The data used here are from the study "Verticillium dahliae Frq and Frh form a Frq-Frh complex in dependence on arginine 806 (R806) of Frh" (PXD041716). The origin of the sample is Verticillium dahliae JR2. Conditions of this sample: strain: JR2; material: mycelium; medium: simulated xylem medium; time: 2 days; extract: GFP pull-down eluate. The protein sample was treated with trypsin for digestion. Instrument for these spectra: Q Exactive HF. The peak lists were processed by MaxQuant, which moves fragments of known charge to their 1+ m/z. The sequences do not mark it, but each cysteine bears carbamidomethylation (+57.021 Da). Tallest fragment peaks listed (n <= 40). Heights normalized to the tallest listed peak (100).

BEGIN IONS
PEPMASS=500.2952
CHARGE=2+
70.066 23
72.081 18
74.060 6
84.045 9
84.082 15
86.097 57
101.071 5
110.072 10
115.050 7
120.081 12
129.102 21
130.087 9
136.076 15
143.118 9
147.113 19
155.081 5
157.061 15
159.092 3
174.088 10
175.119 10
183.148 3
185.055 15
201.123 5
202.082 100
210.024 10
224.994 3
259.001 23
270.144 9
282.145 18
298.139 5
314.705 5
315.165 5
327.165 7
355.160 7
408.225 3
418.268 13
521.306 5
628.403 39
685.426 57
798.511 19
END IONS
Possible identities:
  SNLGPLGTIK [very strong, 99%]
Precursor mass error: -0.2 ppm; Explained intensity: 69%; Bond coverage: 5 of 9; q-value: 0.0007; Measured neutral mass: 998.576 Da; Order taken from the database: S1-N2, P5-L6, G7-I9
Matched peaks: b(2) at 202.082, imm(L/I) at 86.097, y(7) at 685.426, y(6) at 628.403, imm(P) at 70.066, y(1)-H2O at 129.102, y(1) at 147.113, y(8) at 798.511, imm(K-NH3) at 84.082, b(2)-NH3 at 185.055, y(4) at 418.268, a(2) at 174.088, y(1)-NH3 at 130.087, b(4)-NH3 at 355.160, imm(T) at 74.060, y(6)(2+) at 314.705, int GP at 155.081, b(3) at 315.165, b(3)-NH3 at 298.139